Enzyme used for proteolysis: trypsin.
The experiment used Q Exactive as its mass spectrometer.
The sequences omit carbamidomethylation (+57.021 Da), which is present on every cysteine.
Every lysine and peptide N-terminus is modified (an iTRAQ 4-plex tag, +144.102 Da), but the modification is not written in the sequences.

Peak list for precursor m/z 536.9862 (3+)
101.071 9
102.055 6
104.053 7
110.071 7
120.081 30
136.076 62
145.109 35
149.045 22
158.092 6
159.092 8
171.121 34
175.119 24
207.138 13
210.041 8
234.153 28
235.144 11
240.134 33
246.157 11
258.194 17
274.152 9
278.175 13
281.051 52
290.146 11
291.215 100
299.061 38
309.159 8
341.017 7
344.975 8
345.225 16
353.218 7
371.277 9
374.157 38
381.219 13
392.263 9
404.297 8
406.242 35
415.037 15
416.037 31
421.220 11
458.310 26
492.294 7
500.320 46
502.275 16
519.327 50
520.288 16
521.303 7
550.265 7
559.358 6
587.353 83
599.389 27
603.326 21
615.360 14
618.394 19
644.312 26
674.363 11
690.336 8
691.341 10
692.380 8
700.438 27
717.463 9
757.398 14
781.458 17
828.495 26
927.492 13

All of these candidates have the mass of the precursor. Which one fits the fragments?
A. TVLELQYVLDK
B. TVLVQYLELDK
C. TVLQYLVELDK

A, i.e. TVLELQYVLDK.

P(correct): 0.99
Matched peaks: y1 (291.215) | b4 (587.353) | Y immonium (136.076) | y3 (519.327) | intact tag (145.109) | y2 (406.242) | b5 (700.438) | b3 (458.310) | b6 (828.495) | y4 (618.394) | y5 (781.458) | b2 (345.225) | b1 (246.157) | Q immonium (101.071) | a4 (559.358) | E immonium (102.055)